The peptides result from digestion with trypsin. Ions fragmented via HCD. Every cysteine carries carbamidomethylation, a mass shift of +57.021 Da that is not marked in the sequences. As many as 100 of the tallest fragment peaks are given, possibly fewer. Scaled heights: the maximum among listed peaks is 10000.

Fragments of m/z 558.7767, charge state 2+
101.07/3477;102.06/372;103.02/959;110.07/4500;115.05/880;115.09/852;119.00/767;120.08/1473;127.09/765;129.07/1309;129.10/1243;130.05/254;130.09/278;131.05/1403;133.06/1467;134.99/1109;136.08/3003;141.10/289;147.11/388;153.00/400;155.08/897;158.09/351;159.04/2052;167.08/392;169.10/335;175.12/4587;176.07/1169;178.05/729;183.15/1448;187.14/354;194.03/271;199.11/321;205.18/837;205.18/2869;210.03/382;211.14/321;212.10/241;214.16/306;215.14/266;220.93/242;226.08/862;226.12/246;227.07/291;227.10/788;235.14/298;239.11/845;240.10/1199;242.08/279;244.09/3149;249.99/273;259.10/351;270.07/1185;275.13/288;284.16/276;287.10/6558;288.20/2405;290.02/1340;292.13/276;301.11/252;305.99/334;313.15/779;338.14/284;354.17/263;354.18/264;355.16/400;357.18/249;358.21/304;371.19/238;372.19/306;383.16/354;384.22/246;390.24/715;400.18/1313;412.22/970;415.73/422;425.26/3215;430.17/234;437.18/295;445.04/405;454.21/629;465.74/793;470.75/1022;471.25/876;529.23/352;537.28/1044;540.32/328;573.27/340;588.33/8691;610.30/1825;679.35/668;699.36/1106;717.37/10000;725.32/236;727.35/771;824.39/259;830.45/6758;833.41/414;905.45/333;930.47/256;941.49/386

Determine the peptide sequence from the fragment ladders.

Since the precursor at m/z 558.7767 has charge 2+, its neutral mass is 1115.539 Da.

y ladder (C-terminus first), start = water + proton (19.018):
y1 175.12: +156.10 = R
y2 288.20: +113.08 = L/I
y3 425.26: +137.06 = H
y4 588.33: +163.07 = Y
y5 717.37: +129.04 = E
y6 830.45: +113.08 = L/I
Spacing between the final y ion and MH+: 286.10 = a gap, left open

With a proton (1.007) as the starting point, the b ladder from the N-terminus reads:
b1 159.04: +158.03 = D with the terminal +43.01
b2 287.10: +128.06 = Q
b3 400.18: +113.08 = L/I
b4 529.23: +129.05 = E

Record: peptide (+43.01)-DQLEYHIR, matched; mass 1115.536 Da, calculated. Telling L from I takes more than these masses.

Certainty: 0.99
Interpreted peaks: 101.07: immonium Q, 102.06: immonium E, 110.07: immonium H, 131.05: a1, 136.08: immonium Y, 158.09: y1-NH3, 159.04: b1, 175.12: y1, 259.10: a2, 270.07: b2-NH3, 287.10: b2, 288.20: y2, 371.19: internal QLE, 372.19: a3, 383.16: b3-NH3, 400.18: b3, 415.73: y6++, 425.26: y3, 430.17: internal EYH, 470.75: y7-H2O++, 471.25: y7-NH3++, 529.23: b4, 588.33: y4, 699.36: y5-H2O, 717.37: y5, 830.45: y6, 941.49: y7-NH3